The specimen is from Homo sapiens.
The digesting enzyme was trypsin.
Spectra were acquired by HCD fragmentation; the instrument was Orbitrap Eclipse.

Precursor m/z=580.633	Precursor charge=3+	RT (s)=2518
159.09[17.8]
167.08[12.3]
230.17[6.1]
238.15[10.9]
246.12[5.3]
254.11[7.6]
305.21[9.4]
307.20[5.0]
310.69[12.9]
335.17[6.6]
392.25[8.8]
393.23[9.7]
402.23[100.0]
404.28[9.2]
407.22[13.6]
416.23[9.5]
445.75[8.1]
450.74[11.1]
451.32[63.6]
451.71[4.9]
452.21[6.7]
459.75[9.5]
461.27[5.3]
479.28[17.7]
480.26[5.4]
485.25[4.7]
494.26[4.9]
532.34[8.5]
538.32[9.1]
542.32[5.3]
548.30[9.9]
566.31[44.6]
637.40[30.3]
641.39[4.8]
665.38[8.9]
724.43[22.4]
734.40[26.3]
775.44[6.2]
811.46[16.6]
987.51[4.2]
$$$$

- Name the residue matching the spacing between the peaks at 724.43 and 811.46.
  Taking the difference yields 87.03, in agreement with serine (S), residue mass 87.03.

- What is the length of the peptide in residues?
  10 residues long.

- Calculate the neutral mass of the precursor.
  The neutral mass is 1738.877 Da, from (m/z − 1.00728) × 3.

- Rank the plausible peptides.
  #1 (tmtpro)-SSSVS(ph)PSSWK(tmtpro): almost certain, 99%

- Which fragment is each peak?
  - 451.32: y1
- 637.40: y2
- 724.43: y3
- 811.46: y4
- 392.25: b1
- 479.28: b2
- 566.31: b3
- 665.38: b4
- 310.69: y2-NH3++
- 461.27: b2-H2O
- 548.30: b3-H2O
- 734.40: b5-H3PO4
- 538.32: a3
- 159.09: imm. W
- 305.21: tag ion

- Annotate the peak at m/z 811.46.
  Peak at m/z 811.46, assigned y4: the last 4 residues (SSWK), charge 1+.

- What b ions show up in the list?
  b1, b2, b3 and b4.

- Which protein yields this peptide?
  Chromosome alignment-maintaining phosphoprotein 1 (CHAMP1, Q96JM3), residues 372 to 381.